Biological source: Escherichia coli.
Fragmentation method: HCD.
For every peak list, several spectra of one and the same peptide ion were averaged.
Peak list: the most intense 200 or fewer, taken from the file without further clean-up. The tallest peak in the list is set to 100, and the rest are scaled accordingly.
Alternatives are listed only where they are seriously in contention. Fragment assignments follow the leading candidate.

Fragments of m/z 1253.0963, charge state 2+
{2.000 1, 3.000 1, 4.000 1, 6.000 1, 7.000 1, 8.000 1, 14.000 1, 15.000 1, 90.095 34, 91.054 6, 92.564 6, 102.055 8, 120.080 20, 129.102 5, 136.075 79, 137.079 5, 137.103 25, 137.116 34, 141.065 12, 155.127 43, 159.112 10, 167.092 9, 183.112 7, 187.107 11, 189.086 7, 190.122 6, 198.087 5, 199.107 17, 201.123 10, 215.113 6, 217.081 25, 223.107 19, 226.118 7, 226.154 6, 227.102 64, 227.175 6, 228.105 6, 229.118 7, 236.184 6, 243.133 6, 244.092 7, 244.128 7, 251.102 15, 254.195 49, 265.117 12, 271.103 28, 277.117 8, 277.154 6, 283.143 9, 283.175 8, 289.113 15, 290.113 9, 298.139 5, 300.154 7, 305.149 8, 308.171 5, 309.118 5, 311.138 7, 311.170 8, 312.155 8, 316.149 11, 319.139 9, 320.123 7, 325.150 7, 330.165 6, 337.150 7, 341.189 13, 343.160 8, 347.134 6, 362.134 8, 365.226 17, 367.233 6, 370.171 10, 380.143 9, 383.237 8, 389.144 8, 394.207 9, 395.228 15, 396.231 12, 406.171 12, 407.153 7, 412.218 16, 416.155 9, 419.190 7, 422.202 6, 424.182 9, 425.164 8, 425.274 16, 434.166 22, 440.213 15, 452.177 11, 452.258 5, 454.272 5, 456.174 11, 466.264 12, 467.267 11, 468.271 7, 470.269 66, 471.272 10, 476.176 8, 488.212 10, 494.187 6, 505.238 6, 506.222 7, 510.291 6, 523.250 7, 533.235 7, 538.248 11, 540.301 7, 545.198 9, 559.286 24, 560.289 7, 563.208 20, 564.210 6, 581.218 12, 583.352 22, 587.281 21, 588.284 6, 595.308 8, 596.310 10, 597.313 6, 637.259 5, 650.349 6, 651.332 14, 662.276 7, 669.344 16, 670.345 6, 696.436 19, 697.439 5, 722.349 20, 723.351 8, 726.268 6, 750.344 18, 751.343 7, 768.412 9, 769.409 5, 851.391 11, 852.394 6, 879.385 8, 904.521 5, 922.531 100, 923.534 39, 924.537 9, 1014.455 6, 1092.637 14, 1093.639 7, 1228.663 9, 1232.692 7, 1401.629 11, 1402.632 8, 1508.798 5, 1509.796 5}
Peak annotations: 187.107 b2 +VS | 244.128 b3 +G | 129.102 y1-H2O | 226.118 b3-H2O | 283.143 b4-H2O | 370.171 b5-H2O | 533.235 b6-H2O | 662.276 b7-H2O | 159.112 a2 | 102.055 immonium E | 120.080 immonium F | 136.075 immonium Y | 137.079 immonium Y M+1
Assignment: VSGGSYEYFEGM[+57.0215]GLPELISE[+57.0215]VK, probability 0.20; VSGGSYEYFEGM[+57.0215]GLPE[+57.0215]LISEVK, probability 0.15; VSGGSYEYFE[+57.0215]GM[+57.0215]GLPELISEVK, probability 0.15
Positional isomers that this scan does not fully resolve.